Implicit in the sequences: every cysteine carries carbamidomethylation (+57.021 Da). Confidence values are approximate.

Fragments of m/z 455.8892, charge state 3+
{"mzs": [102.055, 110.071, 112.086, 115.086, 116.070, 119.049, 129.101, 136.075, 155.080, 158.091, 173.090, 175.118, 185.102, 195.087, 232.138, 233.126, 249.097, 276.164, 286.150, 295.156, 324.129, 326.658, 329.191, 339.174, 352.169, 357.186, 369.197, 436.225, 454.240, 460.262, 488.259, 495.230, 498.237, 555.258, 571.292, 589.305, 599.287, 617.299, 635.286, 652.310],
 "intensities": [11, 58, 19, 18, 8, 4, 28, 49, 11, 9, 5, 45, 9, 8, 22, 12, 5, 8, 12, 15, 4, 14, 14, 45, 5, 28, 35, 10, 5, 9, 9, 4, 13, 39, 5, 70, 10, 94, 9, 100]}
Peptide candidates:
- EARPYPPGEHGR, probability 0.99
Modifications: none | Theoretical neutral mass: 1364.6585 Da | Precursor mass error: -9.3 ppm | Bond coverage: 9 of 11 | From protein: Small ribosomal subunit protein uS4 (rpsD, Q9KXP5) | Protein's organism: Streptomyces coelicolor | Precursor neutral mass: 1364.646 Da | Order not fixed by the main ion series: E1-R3
Ions assigned: 652.310 is y6 | 617.299 is b5 | 589.305 is a5 | 110.071 is immonium H | 136.075 is immonium Y | 175.118 is y1 | 339.174 is b3-H2O | 555.258 is y5 | 369.197 is y3 | 357.186 is b3 | 232.138 is y2 | 112.086 is immonium R-NH3 | 326.658 is y6^2+ | 329.191 is a3 | 498.237 is y4 | 155.080 is PG internal | 102.055 is a1 | 599.287 is b5-H2O | 436.225 is b4-H2O | 488.259 is ARPY internal | 635.286 is y6-NH3 | 158.091 is y1-NH3 | 185.102 is y3^2+ | 195.087 is HG internal | 352.169 is y3-NH3 | 454.240 is b4 | 173.090 is a2 | 324.129 is GEH internal

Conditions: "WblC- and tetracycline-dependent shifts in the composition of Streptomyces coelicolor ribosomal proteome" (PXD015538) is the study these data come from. Sample source (organism): Streptomyces coelicolor A3(2). Recorded for this sample: strain: A3(2); material: 70S ribosome fraction; genotype: wblC deletion mutant; treatment: tetracycline; dose: 0.25 µg/ml; time: 2 h. Proteins were proteolysed with trypsin. Fragmentation was carried out by HCD, with Q Exactive as the instrument.